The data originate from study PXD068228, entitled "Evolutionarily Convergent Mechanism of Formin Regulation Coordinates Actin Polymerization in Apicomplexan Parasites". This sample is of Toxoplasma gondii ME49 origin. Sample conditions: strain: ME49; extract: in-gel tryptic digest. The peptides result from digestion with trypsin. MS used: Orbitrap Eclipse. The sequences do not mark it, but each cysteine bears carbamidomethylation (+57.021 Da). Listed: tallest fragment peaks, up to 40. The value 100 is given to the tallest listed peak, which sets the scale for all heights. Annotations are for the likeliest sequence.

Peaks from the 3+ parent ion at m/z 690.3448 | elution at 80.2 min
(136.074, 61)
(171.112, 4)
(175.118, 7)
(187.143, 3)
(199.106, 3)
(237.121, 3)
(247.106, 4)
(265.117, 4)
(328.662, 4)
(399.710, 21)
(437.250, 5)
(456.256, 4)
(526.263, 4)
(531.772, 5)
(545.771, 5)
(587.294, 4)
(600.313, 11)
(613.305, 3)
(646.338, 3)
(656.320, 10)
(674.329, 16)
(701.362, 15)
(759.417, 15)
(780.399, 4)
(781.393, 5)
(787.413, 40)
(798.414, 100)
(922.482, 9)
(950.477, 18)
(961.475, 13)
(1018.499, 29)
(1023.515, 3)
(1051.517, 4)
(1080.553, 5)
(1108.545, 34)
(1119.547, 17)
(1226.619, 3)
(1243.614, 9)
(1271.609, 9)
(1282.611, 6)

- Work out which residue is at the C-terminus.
  Arginine, written R.

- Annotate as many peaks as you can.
  175.118,y1 +R
437.250,y3 +YV
600.313,y4 +Y
701.362,y5 +T
798.414,y6 +P
399.710,y6++
961.475,y7 +Y
1018.499,y8 +G
1119.547,y9 +T
1282.611,y10 +Y
456.256,b4
587.294,b5 +M
674.329,b6 +S
787.413,b7 +L
950.477,b8 +Y
1051.517,b9 +T
526.263,b9++
1108.545,b10 +G
1271.609,b11 +Y
780.399,y6-H2O
781.393,y6-NH3
656.320,b6-H2O
328.662,b6-H2O++
545.771,b10-H2O++
646.338,a6
759.417,a7
922.482,a8
1080.553,a10
1243.614,a11
171.112,internal GI
199.106,internal PT
237.121,internal YT-CO
247.106,internal YT-H2O
265.117,internal YT
136.074,imm Y

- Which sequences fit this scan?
  REGIMSLYTGYPTYYVR (0.99)

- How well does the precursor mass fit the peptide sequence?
  The expected m/z is 690.3435, making the error +1.8 ppm.

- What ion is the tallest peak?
  That's y6 at m/z 798.414, in other words the last 6 residues (PTYYVR), charge 1+.

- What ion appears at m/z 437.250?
  m/z: 437.250 | Ion: y3 | Description: the last 3 residues (YVR), charge 1+